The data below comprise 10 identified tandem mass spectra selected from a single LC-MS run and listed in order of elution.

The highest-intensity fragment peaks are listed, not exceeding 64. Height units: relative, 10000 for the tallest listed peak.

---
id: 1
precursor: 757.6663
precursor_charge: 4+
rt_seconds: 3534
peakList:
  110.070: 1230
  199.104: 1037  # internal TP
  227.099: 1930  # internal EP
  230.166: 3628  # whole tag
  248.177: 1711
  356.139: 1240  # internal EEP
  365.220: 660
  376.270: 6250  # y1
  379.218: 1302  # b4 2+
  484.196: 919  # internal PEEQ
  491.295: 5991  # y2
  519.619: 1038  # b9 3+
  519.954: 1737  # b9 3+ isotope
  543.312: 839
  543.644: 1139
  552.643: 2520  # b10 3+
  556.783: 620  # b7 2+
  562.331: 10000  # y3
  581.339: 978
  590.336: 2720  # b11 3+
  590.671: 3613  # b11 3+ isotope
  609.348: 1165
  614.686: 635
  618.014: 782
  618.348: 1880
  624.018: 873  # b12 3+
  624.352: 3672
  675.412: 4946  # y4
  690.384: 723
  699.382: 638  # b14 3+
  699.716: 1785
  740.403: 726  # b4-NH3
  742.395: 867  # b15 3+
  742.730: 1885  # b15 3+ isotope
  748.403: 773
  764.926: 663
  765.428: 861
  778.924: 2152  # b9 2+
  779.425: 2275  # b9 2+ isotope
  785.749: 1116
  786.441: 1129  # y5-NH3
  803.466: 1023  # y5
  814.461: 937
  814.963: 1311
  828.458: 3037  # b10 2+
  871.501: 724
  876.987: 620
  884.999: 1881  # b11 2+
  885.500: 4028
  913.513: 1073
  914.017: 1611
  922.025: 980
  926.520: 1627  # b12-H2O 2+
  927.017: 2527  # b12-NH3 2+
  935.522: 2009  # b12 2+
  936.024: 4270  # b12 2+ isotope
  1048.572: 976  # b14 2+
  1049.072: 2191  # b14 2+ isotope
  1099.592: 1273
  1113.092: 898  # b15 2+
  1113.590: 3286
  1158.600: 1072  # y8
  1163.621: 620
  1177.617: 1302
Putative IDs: {"[TMT6plex]-RLEEPEESK[TMT6plex]VLTPEEQLADK[TMT6plex]": "near certain"}
Molecular formula: C124[13C]12H226N29[15N]3O44
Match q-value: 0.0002

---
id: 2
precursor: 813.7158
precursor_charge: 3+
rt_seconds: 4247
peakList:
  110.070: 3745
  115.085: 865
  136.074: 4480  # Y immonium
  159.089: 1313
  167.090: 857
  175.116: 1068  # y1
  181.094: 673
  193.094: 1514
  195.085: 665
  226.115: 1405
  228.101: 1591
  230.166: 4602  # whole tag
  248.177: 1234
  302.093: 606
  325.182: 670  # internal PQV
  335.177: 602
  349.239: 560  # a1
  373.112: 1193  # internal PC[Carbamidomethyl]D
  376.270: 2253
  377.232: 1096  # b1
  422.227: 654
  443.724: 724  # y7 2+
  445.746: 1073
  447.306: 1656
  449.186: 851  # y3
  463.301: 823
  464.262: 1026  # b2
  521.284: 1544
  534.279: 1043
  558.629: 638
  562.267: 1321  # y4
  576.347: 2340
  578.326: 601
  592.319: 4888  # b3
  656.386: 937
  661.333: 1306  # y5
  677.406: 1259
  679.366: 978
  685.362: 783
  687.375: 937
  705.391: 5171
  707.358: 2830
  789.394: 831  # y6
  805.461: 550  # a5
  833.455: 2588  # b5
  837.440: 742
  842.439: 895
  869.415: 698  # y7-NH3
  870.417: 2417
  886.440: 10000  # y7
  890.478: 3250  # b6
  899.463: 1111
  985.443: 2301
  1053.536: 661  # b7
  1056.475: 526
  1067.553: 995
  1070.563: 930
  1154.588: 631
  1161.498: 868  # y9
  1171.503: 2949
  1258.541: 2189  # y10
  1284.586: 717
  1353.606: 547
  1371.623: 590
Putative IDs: {"[TMT6plex]-FSQLQGYQPC[Carbamidomethyl]DPQVIC[Carbamidomethyl]NR": "near certain"}
Molecular formula: C102[13C]4H164N29[15N]O32S2
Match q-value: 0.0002

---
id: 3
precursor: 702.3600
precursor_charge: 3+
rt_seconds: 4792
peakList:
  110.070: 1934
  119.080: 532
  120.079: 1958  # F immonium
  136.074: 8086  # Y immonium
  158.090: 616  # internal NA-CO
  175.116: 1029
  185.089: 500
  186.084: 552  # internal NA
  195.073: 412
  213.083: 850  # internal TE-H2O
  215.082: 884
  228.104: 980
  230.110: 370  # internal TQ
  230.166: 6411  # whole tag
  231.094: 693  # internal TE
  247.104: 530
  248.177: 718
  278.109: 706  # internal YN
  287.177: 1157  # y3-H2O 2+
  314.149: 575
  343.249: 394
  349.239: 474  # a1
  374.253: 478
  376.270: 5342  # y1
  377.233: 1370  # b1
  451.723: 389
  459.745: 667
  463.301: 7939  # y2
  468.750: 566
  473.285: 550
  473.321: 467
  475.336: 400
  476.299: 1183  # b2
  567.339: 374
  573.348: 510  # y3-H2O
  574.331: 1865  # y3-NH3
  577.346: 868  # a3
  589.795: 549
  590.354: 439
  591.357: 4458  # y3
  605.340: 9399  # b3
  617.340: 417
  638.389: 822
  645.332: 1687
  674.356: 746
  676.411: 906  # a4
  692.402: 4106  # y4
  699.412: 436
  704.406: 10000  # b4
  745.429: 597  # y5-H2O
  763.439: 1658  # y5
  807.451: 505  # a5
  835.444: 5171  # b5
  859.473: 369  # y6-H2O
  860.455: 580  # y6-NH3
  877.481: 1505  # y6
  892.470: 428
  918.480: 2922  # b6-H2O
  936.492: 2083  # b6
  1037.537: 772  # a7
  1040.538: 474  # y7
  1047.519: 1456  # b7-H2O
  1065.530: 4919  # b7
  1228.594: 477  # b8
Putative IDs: {"[TMT6plex]-FVEVMTEYNATQSK[TMT6plex]": "near certain"}
Molecular formula: C88[13C]8H151N19[15N]2O29S
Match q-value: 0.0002

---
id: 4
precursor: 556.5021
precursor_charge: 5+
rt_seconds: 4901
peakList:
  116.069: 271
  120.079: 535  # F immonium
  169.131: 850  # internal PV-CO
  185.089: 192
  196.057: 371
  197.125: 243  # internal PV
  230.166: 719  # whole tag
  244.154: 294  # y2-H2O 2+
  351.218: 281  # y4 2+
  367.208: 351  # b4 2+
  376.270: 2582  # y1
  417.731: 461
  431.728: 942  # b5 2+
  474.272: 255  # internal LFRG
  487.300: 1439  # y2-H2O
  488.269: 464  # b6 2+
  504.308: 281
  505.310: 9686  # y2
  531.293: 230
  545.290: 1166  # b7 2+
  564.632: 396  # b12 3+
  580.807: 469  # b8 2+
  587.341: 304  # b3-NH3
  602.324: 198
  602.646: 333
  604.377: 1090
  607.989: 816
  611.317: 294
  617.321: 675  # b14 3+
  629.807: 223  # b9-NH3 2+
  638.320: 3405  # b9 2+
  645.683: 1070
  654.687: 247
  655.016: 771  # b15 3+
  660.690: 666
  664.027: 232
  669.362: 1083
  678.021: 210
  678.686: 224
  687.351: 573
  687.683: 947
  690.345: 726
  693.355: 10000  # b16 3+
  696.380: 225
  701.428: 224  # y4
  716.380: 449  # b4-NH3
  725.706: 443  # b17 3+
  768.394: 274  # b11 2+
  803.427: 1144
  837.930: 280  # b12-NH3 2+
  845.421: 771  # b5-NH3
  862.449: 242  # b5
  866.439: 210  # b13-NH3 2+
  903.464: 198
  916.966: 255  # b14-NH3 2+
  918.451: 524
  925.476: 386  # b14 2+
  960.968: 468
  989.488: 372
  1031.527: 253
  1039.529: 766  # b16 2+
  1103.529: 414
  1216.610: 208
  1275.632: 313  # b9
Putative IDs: {"[TMT6plex]-ARFEELNADLFRGTLDPVEK[TMT6plex]": "near certain"}
Molecular formula: C119[13C]8H202N30[15N]2O37
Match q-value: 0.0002

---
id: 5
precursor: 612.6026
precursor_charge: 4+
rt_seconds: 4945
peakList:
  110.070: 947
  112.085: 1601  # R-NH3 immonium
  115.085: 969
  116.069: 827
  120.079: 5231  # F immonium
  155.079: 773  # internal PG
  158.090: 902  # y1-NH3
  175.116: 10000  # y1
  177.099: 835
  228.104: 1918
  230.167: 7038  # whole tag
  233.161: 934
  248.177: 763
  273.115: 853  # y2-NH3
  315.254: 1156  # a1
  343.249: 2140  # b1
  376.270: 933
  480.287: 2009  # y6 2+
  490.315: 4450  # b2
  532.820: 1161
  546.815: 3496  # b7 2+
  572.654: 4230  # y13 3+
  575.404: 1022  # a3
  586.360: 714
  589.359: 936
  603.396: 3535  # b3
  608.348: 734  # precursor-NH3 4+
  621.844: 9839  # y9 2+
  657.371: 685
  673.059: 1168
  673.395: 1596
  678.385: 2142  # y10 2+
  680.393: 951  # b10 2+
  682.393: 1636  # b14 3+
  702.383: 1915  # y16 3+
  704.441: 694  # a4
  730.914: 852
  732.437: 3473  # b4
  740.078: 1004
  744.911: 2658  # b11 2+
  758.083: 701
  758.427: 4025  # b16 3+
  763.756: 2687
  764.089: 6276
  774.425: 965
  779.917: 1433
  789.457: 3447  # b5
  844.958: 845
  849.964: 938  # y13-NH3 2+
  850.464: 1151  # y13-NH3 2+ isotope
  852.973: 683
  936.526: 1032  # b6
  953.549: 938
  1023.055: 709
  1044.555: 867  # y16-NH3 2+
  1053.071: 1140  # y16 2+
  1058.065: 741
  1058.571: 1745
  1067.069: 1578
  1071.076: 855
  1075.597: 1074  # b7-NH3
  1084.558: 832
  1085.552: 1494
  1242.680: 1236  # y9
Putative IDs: {"[TMT6plex]-LFLEGFRLPGEAQK[TMT6plex]IDR": "near certain"}
Molecular formula: C107[13C]8H185N27[15N]2O29
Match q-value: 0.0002

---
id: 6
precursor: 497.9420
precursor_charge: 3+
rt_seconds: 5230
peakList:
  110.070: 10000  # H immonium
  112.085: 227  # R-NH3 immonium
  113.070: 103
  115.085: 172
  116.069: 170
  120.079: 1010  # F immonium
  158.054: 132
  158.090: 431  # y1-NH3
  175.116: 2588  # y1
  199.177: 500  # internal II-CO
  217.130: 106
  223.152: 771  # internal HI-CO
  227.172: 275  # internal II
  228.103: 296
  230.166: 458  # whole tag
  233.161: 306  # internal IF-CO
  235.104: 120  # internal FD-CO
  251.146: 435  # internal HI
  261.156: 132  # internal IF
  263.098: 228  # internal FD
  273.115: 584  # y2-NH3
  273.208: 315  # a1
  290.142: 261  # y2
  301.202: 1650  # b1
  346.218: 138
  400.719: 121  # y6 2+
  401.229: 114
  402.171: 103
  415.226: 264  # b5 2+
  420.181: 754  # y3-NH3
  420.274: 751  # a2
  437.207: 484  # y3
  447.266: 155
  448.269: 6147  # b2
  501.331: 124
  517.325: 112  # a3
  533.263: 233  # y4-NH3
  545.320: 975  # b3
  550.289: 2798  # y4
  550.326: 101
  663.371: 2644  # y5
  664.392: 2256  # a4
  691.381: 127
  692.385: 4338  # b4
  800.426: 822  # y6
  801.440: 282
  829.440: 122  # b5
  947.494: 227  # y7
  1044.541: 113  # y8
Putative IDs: {"[TMT6plex]-AFPFHIIFDR": "near certain"}
Molecular formula: C71[13C]4H107N16[15N]O15
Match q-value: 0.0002

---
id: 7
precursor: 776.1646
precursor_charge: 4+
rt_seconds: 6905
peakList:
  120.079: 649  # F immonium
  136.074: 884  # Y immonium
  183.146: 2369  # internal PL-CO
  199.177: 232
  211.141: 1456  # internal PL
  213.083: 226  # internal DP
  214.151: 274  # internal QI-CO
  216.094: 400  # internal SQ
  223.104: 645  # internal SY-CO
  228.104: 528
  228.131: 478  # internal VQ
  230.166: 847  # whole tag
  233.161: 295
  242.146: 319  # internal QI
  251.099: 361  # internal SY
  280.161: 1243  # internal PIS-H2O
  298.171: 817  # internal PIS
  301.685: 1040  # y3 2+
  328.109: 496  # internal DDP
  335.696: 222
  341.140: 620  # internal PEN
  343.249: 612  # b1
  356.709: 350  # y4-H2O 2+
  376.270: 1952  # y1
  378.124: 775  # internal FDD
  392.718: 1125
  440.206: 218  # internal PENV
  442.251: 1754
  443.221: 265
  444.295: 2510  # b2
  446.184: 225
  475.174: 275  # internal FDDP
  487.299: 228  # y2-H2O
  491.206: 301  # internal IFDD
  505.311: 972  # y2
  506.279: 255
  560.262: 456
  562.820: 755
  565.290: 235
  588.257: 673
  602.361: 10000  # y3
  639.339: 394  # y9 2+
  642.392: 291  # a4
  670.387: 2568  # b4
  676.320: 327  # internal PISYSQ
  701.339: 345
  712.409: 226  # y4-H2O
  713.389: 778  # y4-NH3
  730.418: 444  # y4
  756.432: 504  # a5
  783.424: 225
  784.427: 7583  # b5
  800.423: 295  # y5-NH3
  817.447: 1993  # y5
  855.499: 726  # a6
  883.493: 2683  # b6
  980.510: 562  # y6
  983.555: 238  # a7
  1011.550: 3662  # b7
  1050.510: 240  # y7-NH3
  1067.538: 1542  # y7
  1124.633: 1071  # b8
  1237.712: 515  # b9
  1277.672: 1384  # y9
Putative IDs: {"[TMT6plex]-ITPENVQIIFDDPLPISYSQPEK[TMT6plex]": "near certain"}
Molecular formula: C137[13C]8H227N29[15N]2O43
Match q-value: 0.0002

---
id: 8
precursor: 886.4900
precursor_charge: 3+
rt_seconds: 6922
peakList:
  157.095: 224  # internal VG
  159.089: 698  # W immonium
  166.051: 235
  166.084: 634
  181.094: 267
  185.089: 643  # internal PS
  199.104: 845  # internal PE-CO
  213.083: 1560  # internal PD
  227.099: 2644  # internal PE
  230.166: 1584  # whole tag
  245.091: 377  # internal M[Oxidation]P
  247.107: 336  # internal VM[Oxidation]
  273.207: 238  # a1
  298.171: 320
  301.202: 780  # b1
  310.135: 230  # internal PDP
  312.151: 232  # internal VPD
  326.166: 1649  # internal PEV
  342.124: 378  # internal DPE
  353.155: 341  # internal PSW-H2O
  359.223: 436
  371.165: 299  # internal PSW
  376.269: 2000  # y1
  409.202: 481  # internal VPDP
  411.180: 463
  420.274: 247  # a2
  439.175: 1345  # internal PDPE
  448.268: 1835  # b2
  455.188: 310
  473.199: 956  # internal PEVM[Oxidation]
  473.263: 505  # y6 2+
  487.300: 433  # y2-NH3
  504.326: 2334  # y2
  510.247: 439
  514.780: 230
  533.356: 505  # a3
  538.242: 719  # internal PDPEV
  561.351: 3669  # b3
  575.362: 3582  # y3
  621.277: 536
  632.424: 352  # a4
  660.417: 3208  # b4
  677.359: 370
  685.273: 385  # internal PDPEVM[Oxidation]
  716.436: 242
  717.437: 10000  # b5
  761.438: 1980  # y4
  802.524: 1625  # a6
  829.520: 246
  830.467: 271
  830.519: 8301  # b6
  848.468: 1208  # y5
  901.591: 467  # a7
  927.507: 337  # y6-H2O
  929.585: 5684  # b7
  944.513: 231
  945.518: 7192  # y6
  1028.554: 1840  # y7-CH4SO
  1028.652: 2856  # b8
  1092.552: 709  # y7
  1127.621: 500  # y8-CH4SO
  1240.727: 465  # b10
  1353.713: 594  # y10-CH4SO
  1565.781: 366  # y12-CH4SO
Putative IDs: {"[TMT6plex]-AFLVGIVVPDPEVM[Oxidation]PSWAQK[TMT6plex]": "very likely"}
Molecular formula: C119[13C]8H199N25[15N]2O32S
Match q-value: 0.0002

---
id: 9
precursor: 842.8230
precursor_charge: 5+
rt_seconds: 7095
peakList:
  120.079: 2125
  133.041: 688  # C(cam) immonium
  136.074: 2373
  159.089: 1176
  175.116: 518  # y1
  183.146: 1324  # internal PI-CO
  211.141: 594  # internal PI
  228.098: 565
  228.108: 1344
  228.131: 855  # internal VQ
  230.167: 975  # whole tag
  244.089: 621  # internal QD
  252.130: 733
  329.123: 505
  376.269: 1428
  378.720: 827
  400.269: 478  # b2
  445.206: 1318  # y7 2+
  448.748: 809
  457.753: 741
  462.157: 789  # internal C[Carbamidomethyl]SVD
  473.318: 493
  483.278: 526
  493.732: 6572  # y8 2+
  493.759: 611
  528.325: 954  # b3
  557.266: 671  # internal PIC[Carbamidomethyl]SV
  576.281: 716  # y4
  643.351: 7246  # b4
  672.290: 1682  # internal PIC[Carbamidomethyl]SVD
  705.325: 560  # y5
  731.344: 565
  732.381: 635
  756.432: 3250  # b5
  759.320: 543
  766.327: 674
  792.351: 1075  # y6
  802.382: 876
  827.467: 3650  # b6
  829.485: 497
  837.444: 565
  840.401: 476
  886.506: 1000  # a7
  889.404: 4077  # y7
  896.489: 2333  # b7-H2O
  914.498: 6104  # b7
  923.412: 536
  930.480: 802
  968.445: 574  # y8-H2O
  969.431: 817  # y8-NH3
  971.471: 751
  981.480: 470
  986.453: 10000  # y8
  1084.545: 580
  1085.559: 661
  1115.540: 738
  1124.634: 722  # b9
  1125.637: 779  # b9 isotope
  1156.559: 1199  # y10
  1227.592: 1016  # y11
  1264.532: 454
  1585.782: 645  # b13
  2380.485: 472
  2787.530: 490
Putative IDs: {"[TMT6plex]-GLQDLASPIC[Carbamidomethyl]SVDPATVETNM[Oxidation]VLVQVAGLPPSELC[Carbamidomethyl]QR": "very likely"}
Molecular formula: C177[13C]4H302N47[15N]O60S3
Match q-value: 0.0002

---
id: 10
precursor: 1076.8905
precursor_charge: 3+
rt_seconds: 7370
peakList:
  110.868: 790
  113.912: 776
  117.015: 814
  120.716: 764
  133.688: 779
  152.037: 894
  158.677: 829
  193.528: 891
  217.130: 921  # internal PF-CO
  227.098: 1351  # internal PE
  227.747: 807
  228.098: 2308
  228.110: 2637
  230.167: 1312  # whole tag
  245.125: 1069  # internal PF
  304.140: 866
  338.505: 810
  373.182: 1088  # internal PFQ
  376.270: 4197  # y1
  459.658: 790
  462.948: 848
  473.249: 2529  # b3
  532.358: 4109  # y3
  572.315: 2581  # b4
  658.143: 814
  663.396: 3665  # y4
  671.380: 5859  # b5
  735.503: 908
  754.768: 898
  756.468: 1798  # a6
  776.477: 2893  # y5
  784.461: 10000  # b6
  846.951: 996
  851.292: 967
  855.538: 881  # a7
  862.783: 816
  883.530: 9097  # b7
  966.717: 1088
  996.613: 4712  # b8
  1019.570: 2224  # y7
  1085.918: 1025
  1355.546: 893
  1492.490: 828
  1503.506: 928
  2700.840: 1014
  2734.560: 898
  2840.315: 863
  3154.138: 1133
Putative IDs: {"[TMT6plex]-AGDVVLVIPFQNPEEQDEGWLMGVK[TMT6plex]": "very likely"}
Molecular formula: C141[13C]8H232N32[15N]2O43S
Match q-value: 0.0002

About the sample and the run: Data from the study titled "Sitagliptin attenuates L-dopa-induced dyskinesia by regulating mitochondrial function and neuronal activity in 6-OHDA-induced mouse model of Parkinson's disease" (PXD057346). The sample is from Mus musculus. Striatal proteins digested on S-Trap with trypsin/LysC, TMT 11-plex labelled, pooled, high-pH reversed-phase fractionated into 24 fractions; nanoLC on C18 with Orbitrap Exploris 240 plus FAIMS Pro (CV -45/-60), HCD MS/MS. Experimental condition: run type: fraction series; material: striatum; mixed conditions: vehicle + L-dopa and sitagliptin + L-dopa; fraction: fraction 05. Protein digestion was performed with trypsin. The peptide ions were fragmented by HCD; the mass spectrometer was Orbitrap Exploris 240.